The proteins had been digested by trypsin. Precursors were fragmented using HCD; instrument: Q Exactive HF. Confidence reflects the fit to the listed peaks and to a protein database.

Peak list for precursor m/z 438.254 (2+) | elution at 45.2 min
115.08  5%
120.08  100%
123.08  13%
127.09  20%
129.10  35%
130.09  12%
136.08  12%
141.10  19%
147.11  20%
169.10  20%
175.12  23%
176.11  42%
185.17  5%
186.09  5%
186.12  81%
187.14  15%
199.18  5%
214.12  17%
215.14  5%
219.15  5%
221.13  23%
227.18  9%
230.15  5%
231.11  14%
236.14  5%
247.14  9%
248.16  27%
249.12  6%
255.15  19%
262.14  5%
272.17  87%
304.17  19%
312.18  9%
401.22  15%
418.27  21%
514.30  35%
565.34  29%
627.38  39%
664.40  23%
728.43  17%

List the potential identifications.
FTIIEPR, probability 0.99

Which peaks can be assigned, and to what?
m/z 120.08: imm F
m/z 272.17: y2
m/z 627.38: y5
m/z 514.30: y4
m/z 221.13: a2
m/z 175.12: y1
m/z 255.15: y2-NH3
m/z 728.43: y6
m/z 187.14: internal TI-CO
m/z 401.22: y3
m/z 231.11: b2-H2O
m/z 227.18: internal II
m/z 249.12: b2
m/z 215.14: internal TI
m/z 199.18: internal II-CO

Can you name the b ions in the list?
b2.

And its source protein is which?
Mitochondrial inner membrane protease subunit (PTTT1_LOCUS5782, A0A8J9WZC5), residues 18 to 24.

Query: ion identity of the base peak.
Assignment for m/z 120.08: imm F, i.e. the immonium ion of phenylalanine.